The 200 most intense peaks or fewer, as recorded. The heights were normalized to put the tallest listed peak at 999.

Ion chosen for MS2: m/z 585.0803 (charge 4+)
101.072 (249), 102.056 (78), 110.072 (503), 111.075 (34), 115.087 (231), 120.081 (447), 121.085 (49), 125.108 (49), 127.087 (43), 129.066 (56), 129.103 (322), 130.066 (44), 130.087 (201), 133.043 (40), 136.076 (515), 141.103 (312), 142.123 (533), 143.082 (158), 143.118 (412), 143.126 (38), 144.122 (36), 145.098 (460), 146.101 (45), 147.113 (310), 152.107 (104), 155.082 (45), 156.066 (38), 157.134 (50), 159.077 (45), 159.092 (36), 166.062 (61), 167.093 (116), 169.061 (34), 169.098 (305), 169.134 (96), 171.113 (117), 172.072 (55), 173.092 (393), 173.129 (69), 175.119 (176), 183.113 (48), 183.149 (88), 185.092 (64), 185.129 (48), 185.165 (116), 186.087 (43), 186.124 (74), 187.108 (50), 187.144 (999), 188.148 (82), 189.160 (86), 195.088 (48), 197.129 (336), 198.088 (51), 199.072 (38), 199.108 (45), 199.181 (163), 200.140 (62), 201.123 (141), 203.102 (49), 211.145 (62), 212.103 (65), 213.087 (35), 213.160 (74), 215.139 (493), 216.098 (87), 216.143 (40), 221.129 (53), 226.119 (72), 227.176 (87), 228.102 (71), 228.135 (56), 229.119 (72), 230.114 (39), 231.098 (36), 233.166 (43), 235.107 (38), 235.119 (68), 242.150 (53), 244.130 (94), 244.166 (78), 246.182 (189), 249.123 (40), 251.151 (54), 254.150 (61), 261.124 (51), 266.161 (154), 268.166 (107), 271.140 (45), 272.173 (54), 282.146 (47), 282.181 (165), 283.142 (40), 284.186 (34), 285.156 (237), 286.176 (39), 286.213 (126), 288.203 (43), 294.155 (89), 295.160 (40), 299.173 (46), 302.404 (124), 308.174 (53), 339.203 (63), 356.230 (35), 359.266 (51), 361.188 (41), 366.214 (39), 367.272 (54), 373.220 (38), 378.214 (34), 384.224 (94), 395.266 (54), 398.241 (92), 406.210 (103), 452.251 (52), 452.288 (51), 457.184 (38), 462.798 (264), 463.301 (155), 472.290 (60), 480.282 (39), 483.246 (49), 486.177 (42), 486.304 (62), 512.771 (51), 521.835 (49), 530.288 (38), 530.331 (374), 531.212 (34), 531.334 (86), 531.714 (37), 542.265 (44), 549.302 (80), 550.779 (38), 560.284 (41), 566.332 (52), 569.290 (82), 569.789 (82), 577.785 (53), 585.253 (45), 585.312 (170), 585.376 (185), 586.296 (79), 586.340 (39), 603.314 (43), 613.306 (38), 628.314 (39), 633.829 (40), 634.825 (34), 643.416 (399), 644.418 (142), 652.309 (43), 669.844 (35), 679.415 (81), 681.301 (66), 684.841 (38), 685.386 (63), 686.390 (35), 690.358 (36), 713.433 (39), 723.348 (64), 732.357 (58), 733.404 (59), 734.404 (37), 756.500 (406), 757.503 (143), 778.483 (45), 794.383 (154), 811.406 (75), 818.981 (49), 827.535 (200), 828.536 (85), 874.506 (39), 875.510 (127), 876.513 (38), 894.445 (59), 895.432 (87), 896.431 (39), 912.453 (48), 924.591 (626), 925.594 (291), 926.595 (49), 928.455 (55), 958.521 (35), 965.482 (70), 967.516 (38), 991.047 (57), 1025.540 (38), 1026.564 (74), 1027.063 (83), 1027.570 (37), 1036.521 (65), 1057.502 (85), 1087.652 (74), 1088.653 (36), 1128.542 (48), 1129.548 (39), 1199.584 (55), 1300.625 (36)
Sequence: ITAASQEHGLK(+114.04)YPALIGNLVK
Estimated confidence: almost certain
Formula: C105H173N29O31
Calculated monoisotopic mass: 2336.2852 Da
Explained intensity: 45%
Bonds covered: 14 of 20
Source protein: Large ribosomal subunit protein bL20m (MRPL20, Q9BYC9)
Order not fixed by the main ion series: I1-T2, S5-E7, H8-G9, L10-K11, G17-N18
Assigned peaks:
| m/z | ion |
|---|---|
| 101.072 | Imm-Q |
| 102.056 | Imm-E |
| 110.072 | Imm-H |
| 111.075 | Imm-H 13C |
| 129.103 | y1-H2O+ |
| 130.087 | y1-NH3+ |
| 136.076 | Imm-Y |
| 147.113 | y1+ |
| 187.144 | a2+ |
| 188.148 | a2+ 13C |
| 197.129 | b2-H2O+ |
| 212.103 | int(AAS-H2O) |
| 215.139 | b2+ |
| 216.143 | b2+ 13C |
| 226.119 | int(TAA-H2O) |
| 230.114 | int(AAS) |
| 244.130 | int(TAA) |
| 246.182 | y2+ |
| 268.166 | b3-H2O+ |
| 282.181 | int(PAL) |
| 285.156 | int(IGN) |
| 286.176 | b3+ |
| 308.174 | int(HGL) |
| 339.203 | b4-H2O+ |
| 359.266 | y3+ |
| 384.224 | int(GNLV) |
| 395.266 | int(PALI) |
| 398.241 | int(LIGN) |
| 452.288 | int(PALIG) |
| 462.798 | y9++ |
| 463.301 | y9++ 13C |
| 530.331 | y5+ |
| 531.334 | y5+ 13C |
| 566.332 | int(PALIGN) |
| 643.416 | y6+ |
| 644.418 | y6+ 13C |
| 713.433 | y12-NH3++ |
| 756.500 | y7+ |
| 757.503 | y7+ 13C |
| 818.981 | y14++ |
| 827.535 | y8+ |
| 828.536 | y8+ 13C |
| 874.506 | y15-H2O++ |
| 895.432 | b9+ |
| 896.431 | b9+ 13C |
| 924.591 | y9+ |
| 925.594 | y9+ 13C |
| 926.595 | y9+ 13C2 |
| 991.047 | y17++ |
| 1026.564 | y18++ |
| 1027.063 | y18++ 13C |
| 1027.570 | y18++ 13C2 |
| 1087.652 | y10+ |
| 1088.653 | y10+ 13C |

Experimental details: In terms of species, the sample is from Homo sapiens. Sample details: strain: U2OS; material: cells; treatment: MG132 (proteasome inhibitor); dose: 10 µM; time: 4 h; medium: DMEM with 10% fetal bovine serum; extract: diGly (K-ε-GG) antibody enrichment; fraction: pool P1. Enzymatic digestion was performed using trypsin. The measurements used Q Exactive as the mass spectrometer and HCD for fragmentation.